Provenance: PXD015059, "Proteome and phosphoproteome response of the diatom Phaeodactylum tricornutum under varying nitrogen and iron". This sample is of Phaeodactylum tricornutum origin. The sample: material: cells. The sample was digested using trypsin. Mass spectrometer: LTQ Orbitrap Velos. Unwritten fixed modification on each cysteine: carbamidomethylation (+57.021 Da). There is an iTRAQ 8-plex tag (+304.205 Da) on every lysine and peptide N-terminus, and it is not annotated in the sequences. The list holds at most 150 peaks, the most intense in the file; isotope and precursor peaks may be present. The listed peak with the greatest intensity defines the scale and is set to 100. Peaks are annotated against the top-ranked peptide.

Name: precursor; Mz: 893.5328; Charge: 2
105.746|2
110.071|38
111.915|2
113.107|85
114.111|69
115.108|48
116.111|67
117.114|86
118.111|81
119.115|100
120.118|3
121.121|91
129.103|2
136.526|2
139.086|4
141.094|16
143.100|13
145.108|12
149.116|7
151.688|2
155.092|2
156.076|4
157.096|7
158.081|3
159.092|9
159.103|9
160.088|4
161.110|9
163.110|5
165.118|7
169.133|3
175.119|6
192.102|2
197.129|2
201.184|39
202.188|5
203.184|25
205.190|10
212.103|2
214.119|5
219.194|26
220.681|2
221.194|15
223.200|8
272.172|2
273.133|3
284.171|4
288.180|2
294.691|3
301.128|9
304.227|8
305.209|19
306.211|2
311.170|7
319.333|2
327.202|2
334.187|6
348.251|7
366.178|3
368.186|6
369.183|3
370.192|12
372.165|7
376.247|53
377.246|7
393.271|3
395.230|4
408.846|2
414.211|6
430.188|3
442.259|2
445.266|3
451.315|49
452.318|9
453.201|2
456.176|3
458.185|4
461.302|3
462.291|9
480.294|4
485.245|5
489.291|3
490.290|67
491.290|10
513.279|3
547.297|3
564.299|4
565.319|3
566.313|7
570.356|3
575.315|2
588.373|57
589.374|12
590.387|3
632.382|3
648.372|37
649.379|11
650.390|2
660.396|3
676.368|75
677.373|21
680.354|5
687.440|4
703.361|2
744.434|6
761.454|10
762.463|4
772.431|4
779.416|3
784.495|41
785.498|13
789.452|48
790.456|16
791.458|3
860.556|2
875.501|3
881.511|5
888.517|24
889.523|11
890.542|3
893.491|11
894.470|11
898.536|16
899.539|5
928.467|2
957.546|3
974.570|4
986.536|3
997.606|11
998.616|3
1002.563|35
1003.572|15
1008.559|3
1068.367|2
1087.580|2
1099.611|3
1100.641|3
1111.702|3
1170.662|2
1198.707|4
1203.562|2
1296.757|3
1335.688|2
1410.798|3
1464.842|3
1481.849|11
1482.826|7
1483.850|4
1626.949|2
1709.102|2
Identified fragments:
451.315: y1
588.373: y2
687.440: y3
784.495: y4
898.536: y5
997.606: y6
1296.757: y8
1410.798: y9
376.247: b1
490.290: b2
676.368: b3
789.452: b4
888.517: b5
1002.563: b6
1099.611: b7
881.511: y5-NH3
772.431: b4-NH3
348.251: a1
462.291: a2
648.372: a3
761.454: a4
974.570: a6
169.133: int PV-CO
197.129: int PV
212.103: int NP
214.119: int VN
273.133: int NW-CO
301.128: int NW
311.170: int VNP
327.202: int IVN
334.187: int PVH
414.211: int NWI
513.279: int NWIV
110.071: immonium H
159.092: immonium W
305.209: intact tag
113.107: tag reporter
114.111: tag reporter
115.108: tag reporter
116.111: tag reporter
117.114: tag reporter
118.111: tag reporter
119.115: tag reporter
120.118: tag reporter
121.121: tag reporter
306.211: intact tag 13C
452.318: y1 13C
491.290: b2 13C
589.374: y2 13C
649.379: a3 13C
677.373: b3 13C
762.463: a4 13C
785.498: y4 13C
790.456: b4 13C
791.458: b4 13C2
889.523: b5 13C
899.539: y5 13C
998.616: y6 13C
1003.572: b6 13C
Candidate: ANWIVNPVHK (near certain, 99%)
Modified residues: only the fixed ones
Theoretical neutral mass: 1785.0511 Da
Precursor mass error: -0.0 ppm
Intensity explained: 75%
Taxon: Phaeodactylum tricornutum
Measured neutral mass: 1785.051 Da
Residues the ladder does not order: none